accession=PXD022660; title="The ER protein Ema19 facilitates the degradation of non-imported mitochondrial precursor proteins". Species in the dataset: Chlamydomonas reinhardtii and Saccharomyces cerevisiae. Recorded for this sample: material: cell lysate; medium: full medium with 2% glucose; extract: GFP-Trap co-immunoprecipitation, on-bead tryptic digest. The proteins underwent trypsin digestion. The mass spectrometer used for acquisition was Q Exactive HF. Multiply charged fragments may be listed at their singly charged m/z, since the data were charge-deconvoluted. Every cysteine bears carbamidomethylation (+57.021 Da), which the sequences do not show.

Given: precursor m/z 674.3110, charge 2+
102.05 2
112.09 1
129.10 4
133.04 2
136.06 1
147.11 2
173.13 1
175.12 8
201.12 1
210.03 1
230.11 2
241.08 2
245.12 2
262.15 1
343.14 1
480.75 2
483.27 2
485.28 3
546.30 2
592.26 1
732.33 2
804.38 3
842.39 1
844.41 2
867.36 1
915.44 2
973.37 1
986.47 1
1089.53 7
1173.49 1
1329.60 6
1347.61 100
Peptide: (+42.01)-SEEREENGISR
Certainty: 0.99
Alternatives: -
Modified residues: acetylation on the N-terminus | Mass error: +0.9 ppm | Matched intensity: 78% | Observed mass: 1346.607 Da | Residues whose order the peaks leave open: S1-E2, N7-G8
What each peak is: {"175.12": "y1", "262.15": "y2", "546.30": "y5", "804.38": "y7", "480.75": "y8++", "1089.53": "y9", "973.37": "b8", "1173.49": "b10", "245.12": "y2-NH3", "241.08": "b2-H2O", "102.05": "a1", "1347.61": "parent", "112.09": "imm. R-NH3"}